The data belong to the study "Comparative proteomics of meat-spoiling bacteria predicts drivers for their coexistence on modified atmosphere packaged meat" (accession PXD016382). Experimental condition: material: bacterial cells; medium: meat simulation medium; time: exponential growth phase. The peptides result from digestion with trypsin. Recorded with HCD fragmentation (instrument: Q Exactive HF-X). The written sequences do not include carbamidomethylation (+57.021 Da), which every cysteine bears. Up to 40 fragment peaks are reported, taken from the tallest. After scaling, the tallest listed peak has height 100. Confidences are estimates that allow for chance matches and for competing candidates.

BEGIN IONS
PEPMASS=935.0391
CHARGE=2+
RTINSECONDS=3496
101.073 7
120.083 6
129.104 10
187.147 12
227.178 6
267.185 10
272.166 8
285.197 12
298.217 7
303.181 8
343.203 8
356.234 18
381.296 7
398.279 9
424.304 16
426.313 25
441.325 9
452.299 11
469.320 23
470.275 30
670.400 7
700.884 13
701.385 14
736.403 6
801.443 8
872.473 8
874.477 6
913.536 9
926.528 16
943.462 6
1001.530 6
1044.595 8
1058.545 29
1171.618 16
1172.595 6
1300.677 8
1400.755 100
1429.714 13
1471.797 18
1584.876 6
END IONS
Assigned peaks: nothing assigned
Interpretation: unassigned
Observed mass: 1868.064 Da